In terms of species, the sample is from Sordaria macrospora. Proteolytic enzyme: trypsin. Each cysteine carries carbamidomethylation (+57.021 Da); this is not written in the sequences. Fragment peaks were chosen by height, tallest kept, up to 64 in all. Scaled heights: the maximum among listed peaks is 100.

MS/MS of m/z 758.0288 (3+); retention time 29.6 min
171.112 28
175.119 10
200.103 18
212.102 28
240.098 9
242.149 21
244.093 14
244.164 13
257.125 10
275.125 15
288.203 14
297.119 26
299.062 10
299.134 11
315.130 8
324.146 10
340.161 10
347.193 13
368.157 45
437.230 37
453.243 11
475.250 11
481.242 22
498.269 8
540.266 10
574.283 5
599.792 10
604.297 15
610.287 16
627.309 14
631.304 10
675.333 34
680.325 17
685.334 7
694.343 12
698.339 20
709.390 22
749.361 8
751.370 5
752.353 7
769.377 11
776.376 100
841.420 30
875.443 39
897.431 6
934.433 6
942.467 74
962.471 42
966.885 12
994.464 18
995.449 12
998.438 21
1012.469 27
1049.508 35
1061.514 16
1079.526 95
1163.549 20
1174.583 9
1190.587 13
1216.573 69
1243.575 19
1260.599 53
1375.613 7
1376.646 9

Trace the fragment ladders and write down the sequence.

For precursor m/z 758.0288 and charge 3+: neutral mass 2271.065 Da.

y series read C-terminus first; origin at water plus a proton (19.018):
y? 347.193: +328.175 = an open gap
y? 475.250: +128.057 = Q
y? 604.297: +129.047 = E
y? 675.333: +71.036 = A
y? 776.376: +101.043 = T
y? 875.443: +99.067 = V
y? 962.471: +87.028 = S
y? 1049.508: +87.037 = S
y? 1163.549: +114.041 = N
y? 1260.599: +97.050 = P
y? 1375.613: +115.014 = D
From the last y ion to the intact peptide (MH+): 896.46 = an open gap

Here is the b series, read from the N-terminus and starting from a proton (1.007):
b2 257.125: +256.118 = possibly Q + Q
b? 498.269: +241.144 = a gap consistent with L/I + Q
b? 627.309: +129.040 = E
b? 698.339: +71.030 = A
b? 769.377: +71.038 = A
b? 897.431: +128.054 = Q
b? 1012.469: +115.038 = D

Reading, N- to C-terminus: [256.118 Da][241.144 Da]EAAQDPNSSVTAEQ[328.175 Da] (unresolved stretches are given as masses).

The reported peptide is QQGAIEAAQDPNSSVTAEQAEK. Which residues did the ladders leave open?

Gap 256.118 -> QQ (256.117)
Gap 241.144 -> GAI (241.143)
Gap 328.175 -> AEK (328.175)
Total: 2271.061 Da calculated, 2271.065 Da from the precursor.

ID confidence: confident
Marked peaks: internal-AQ 200.103 | internal-PN 212.102 | b2-17 240.098 | internal-GAI 242.149 | internal-QD 244.093 | b2 257.125 | b3-17 297.119 | internal-PNS 299.134 | internal-AQD 315.130 | y3 347.193 | b4-17 368.157 | y4 475.250 | b5-17 481.242 | b5 498.269 | y5 604.297 | b6-17 610.287 | b6 627.309 | y6 675.333 | b7-18 680.325 | b7 698.339 | b8-18 751.370 | y14^2+ 752.353 | b8 769.377 | y7 776.376 | y8 875.443 | b9 897.431 | y9 962.471 | b10-18 994.464 | b10-17 995.449 | b10 1012.469 | y10 1049.508 | y11 1163.549 | y12-17 1243.575 | y12 1260.599 | y13 1375.613